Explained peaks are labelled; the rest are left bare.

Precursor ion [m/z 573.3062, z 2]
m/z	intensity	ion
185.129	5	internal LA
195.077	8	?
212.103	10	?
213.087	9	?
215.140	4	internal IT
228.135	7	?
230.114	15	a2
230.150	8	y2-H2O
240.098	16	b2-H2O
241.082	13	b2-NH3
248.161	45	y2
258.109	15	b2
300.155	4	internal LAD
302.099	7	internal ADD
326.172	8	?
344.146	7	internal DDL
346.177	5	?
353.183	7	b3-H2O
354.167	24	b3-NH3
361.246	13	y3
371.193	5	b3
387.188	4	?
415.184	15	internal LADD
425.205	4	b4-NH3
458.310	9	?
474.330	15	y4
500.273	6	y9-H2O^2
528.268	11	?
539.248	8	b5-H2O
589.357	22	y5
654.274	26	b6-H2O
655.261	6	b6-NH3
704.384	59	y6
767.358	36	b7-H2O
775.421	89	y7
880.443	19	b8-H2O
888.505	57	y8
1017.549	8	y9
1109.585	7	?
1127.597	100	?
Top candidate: QELADDLITK (0.99)
Precursor mass error: +0.2 ppm
Explained intensity: 76%
Bond coverage: 8 of 9
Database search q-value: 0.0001
Residues whose order the peaks leave open: T9-K10

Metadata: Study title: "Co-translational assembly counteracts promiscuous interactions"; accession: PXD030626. Organism(s): Saccharomyces cerevisiae. The study asks whether structural motifs in yeast nucleoporins drive co-translational assembly of nuclear pore subcomplexes. Quantitative mass spectrometry of StrepII-tagged Nsp1 pull-downs compared complex composition between Nup57 wild-type and Nup57 mutant strains (alpha-beta domain deletion and CCS1 chimeras with Nup82). The sample: material: affinity pull-down eluate. For digestion, trypsin was used. The peptides were measured on Orbitrap Fusion Lumos. Multiply charged fragments may be listed at their singly charged m/z, since the data were charge-deconvoluted.